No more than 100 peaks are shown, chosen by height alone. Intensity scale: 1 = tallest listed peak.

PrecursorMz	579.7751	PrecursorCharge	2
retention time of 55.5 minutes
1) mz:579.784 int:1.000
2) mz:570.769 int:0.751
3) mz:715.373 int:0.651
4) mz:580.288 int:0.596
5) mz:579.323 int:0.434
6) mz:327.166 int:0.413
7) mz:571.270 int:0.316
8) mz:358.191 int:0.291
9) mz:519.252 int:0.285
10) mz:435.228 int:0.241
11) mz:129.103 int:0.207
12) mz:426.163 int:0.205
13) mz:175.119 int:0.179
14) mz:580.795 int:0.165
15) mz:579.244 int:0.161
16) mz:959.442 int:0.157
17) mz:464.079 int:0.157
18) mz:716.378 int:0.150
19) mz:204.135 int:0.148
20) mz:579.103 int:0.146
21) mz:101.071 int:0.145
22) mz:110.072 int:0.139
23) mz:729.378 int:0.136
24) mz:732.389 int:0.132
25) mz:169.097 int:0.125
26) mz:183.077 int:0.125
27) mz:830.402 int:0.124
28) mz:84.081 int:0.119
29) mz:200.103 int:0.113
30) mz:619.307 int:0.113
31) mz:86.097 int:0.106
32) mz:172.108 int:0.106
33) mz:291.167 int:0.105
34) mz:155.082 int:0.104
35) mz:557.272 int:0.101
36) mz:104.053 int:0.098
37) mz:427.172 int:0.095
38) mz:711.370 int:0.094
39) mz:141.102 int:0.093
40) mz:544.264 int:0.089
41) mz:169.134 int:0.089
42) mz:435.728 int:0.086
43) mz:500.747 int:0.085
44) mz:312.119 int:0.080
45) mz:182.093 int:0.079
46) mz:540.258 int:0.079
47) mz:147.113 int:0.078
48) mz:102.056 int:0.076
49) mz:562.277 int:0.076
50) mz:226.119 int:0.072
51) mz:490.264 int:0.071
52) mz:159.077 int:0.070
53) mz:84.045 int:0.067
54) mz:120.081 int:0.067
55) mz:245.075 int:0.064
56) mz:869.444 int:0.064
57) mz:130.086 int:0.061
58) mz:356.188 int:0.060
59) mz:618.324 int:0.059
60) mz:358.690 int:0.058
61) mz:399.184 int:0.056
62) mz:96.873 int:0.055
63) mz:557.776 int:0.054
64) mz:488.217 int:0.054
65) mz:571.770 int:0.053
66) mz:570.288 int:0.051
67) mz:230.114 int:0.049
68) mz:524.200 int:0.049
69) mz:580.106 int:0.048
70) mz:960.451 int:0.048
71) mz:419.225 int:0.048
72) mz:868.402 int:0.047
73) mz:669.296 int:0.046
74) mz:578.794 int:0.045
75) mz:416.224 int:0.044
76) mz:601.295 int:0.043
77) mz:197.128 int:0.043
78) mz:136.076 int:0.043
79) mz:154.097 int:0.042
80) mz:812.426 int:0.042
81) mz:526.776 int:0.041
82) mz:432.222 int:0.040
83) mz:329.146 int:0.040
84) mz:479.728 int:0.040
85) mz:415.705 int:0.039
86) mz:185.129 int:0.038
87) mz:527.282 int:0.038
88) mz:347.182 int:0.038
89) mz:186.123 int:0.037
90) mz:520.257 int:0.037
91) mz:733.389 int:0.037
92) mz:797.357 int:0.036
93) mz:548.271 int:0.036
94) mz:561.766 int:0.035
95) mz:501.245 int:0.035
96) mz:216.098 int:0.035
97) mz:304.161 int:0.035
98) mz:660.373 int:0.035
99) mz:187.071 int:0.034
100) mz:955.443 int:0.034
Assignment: QAEDPVSQER (0.99)
Modifications: none | Mass error: +3.8 ppm | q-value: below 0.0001 | Order not shown by the fragments: Q1-A2
Peak identities:
mz,ion
175.12,y1
304.16,y2
432.22,y3
519.25,y4
618.32,y5
715.37,y6
358.19,y6^2
830.40,y7
415.71,y7^2
959.44,y8
200.10,b2
329.15,b3
501.25,y4-H2O
601.30,y5-NH3
182.09,b2-H2O
183.08,b2-NH3
312.12,b3-NH3
426.16,b4-H2O
524.20,b5-NH3
101.07,a1
172.11,a2
570.77,parent-H2O^2
169.13,internal PV-CO
197.13,internal PV
216.10,internal SQ
245.08,internal ED
84.05,imm E-H2O
102.06,imm E
358.69,y6^2 13C
520.26,y4 13C
571.27,parent-H2O^2 13C
571.77,parent-H2O^2 13C2
716.38,y6 13C
960.45,y8 13C

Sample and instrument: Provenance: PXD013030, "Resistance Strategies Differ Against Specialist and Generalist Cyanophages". The proteins had been digested by trypsin. Run on Q Exactive, fragmented with HCD.